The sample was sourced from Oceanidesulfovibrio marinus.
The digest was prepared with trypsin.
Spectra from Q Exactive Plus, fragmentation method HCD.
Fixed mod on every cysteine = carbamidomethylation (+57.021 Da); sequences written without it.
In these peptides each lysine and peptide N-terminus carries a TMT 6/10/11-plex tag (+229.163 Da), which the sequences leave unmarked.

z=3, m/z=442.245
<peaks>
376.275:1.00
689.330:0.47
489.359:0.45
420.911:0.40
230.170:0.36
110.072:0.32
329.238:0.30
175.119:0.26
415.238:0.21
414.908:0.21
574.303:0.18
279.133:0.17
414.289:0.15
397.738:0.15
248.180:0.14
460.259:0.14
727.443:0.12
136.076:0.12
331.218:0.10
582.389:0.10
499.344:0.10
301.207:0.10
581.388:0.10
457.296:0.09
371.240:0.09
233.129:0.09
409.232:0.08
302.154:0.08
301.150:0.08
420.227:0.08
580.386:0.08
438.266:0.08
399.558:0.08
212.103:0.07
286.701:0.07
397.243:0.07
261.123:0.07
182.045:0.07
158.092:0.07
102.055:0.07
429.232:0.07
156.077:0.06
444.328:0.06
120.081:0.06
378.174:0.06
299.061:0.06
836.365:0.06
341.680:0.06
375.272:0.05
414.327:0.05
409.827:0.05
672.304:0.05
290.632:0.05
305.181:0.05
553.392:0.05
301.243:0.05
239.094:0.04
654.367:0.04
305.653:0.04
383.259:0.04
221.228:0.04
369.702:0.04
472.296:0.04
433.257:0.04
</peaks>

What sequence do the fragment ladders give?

The 3+ precursor ion, m/z 442.245, has neutral mass 1323.713 Da.

Reading from the N-terminal end, the b series starts at a proton (1.007):
b1 331.218: +330.211 = T with the terminal +229.16
b2 460.259: +129.041 = E
b3 574.303: +114.044 = N
b4 689.330: +115.027 = D
b5 836.365: +147.035 = M(+15.99)
Last b ion to whole peptide (MH+, less water): 470.34 = a gap that could be K(+229.16) + L/I

Result: TENDM[Oxidation]{470.34}, incomplete where a mass is shown.

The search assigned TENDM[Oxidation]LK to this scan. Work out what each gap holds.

470.34 = LK[TMT6plex] (calculated 470.342)
Whole peptide: calculated 1323.711 Da, measured 1323.713.

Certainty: 99%
Explained peaks:
102.055: imm. E
230.170: tag ion
331.218: b1
376.275: y1
420.911: p-CH4SO^3
460.259: b2
489.359: y2
574.303: b3
672.304: b4-NH3
689.330: b4
836.365: b5